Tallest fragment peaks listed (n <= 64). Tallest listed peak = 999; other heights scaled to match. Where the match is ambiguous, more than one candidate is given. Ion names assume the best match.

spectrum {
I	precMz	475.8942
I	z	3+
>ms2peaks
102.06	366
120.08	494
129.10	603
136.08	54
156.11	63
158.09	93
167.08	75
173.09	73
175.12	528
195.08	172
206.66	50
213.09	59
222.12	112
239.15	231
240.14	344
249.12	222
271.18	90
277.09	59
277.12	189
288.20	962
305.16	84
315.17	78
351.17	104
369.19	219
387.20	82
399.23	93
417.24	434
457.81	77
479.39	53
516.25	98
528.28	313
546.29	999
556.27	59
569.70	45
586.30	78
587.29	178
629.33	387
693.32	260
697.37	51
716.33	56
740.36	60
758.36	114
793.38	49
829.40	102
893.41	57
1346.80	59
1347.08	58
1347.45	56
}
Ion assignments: 175.12: y1; 288.20: y2; 417.24: y3; 546.29: y4; 693.32: y5; 893.41: y7; 158.09: y1-NH3; 271.18: y2-NH3; 399.23: y3-H2O; 528.28: y4-H2O; 629.33: y5-CH4SO; 758.36: y6-CH4SO; 829.40: y7-CH4SO; 239.15: b2-H2O; 240.14: b2-NH3; 120.08: b2-H2O^2+; 387.20: b3-NH3; 516.25: b4-NH3; 586.30: b5-H2O; 587.29: b5-NH3; 716.33: b6-NH3; 249.12: int FE-CO; 277.09: int EM[Oxidation]; 277.12: int FE; 102.06: immonium E
Candidate: QKFEAEM[Oxidation]EEIR [secure]
Monoisotopic mass: 1424.6606 Da; Precursor error: +0.1 ppm; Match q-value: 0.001; Source protein: Ketol-acid reductoisomerase, mitochondrial (BJF96_g7234, A0A2J8BXJ1); Location: 373-383; Protein's organism: Verticillium dahliae; Observed mass: 1424.661 Da

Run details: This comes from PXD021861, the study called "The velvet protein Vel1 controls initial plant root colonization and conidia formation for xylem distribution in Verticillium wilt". Species: Verticillium dahliae JR2. enzyme=trypsin. Which instrument? Q Exactive HF. These are deconvoluted peaks, so an ion of higher charge, the precursor included, can appear at its 1+ m/z.